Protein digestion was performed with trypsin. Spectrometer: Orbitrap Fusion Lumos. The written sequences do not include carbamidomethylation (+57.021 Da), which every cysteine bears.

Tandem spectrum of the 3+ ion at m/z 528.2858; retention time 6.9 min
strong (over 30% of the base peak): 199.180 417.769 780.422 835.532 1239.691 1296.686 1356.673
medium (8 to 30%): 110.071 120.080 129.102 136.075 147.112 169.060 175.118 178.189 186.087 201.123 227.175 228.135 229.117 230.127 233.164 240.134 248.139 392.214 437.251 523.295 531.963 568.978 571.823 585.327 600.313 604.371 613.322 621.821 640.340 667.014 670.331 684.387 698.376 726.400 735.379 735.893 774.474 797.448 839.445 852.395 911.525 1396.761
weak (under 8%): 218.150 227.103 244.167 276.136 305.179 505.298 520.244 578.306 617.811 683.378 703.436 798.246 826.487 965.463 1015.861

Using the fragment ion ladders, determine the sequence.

For the precursor at m/z 528.2858 in charge state 3+, the neutral mass is 1581.836 Da.

y series | from C-terminus | start H2O + H+ (19.018):
y1 147.112: +128.094 = K
y2 218.150: +71.038 = A
y3 305.179: +87.029 = S
y4 392.214: +87.035 = S
y5 505.298: +113.084 = L/I
y6 604.371: +99.073 = V
y7 703.436: +99.065 = V
y8 774.474: +71.038 = A
y9 911.525: +137.051 = H
y? 1356.673: +445.148 = residues not identified by this step
Gap between the last y ion and the whole peptide (MH+): 226.17 = maybe L/I + L/I

Together the steps give <226.17><445.148>HAVVLSSAK, with each open stretch written as its mass. L is written for L/I.

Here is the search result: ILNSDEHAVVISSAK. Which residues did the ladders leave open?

226.17: IL, 226.168 by calculation
445.148: NSDE, 445.144 by calculation
Whole peptide: calculated 1581.836 Da, measured 1581.836.

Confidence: firm
Labelled peaks:
immonium H: 110.071
y1-H2O: 129.102
y1: 147.112
a2: 199.180
y2-NH3: 201.123
y2: 218.150
b2: 227.175
y3: 305.179
y4: 392.214
y5: 505.298
y11++: 578.306
y6: 604.371
y12++: 621.821
y13-NH3++: 670.331
y7: 703.436
y14++: 735.379
y8: 774.474
y9: 911.525
y13: 1356.673